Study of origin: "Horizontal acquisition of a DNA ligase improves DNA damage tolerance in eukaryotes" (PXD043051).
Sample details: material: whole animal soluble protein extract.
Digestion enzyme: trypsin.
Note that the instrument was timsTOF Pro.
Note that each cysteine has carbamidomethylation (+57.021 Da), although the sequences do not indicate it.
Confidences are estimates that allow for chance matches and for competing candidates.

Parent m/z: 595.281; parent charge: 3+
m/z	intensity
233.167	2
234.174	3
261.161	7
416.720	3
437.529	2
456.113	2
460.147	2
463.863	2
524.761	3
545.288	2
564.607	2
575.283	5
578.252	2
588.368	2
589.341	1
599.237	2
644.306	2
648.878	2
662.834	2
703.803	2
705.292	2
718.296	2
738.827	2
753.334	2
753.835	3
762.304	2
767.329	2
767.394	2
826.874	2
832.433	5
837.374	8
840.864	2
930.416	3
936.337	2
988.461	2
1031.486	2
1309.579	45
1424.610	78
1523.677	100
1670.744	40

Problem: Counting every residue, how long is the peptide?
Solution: Peptide length = 14 residues.

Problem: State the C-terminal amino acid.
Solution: Arginine, R.

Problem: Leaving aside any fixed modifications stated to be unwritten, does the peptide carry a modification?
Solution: Modifications to report: none.

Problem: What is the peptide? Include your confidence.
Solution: LFVDCTTDEDEKRR
Confidence in the match: almost certain

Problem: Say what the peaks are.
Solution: 588.368 -> y_4, 832.433 -> y_6, 416.720 -> y_6++, 524.761 -> y_8++, 575.283 -> y_9++, 1309.579 -> y_10, 1424.610 -> y_11, 1523.677 -> y_12, 1670.744 -> y_13, 261.161 -> b_2, 837.374 -> b_7, 930.416 -> y_7-NH3, 1031.486 -> y_8-NH3, 703.803 -> y_11-H2O++, 753.334 -> y_12-H2O++, 753.835 -> y_12-NH3++, 826.874 -> y_13-H2O++, 718.296 -> b_12-H2O++, 233.167 -> a_2

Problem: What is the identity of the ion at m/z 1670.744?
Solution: That's y_13 at m/z 1670.744, in other words the last 13 residues (FVDCTTDEDEKRR), charge 1+.

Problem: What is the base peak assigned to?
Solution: The m/z 1523.677 peak is y_12, meaning the last 12 residues (VDCTTDEDEKRR), charge 1+.